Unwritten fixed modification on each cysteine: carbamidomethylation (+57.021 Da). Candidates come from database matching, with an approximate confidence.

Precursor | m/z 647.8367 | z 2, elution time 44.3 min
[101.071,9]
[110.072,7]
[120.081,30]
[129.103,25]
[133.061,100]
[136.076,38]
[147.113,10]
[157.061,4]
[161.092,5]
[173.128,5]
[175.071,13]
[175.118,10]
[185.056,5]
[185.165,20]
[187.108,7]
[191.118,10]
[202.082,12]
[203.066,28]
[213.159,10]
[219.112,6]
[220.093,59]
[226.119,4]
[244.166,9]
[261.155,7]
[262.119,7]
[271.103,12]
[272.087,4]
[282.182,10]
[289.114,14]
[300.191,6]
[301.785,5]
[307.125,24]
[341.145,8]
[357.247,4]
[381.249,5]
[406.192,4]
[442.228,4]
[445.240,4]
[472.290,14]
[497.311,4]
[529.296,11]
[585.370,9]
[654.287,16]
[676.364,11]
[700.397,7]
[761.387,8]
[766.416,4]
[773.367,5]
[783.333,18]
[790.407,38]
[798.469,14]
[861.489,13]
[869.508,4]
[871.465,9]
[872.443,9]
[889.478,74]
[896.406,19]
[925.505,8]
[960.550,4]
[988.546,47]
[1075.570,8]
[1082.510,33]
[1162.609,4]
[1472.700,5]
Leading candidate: VISVLEGGYSDR
Estimated confidence: very high, 99%
Precursor mass error: +1.8 ppm
Bonds covered: 6 of 11
Protein: Histone deacetylase domain-containing protein (SMACR_07369, A0A8S8ZS87)
Protein positions: 635-646
Protein's organism: Sordaria macrospora
Precursor neutral mass: 1293.659 Da
Residues whose order the peaks leave open: V1-I2, G7-D11
Ions assigned: imm Y = 136.08, y1 = 175.12, a2 = 185.17, b2 = 213.16, b3-H2O = 282.18, b3 = 300.19, b4-H2O = 381.25, y6 = 654.29, y7 = 783.33, y8 = 896.41, y10 = 1082.51

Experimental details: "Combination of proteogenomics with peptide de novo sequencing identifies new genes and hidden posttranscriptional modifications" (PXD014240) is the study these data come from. Organism of origin: Sordaria macrospora. The protease here was trypsin.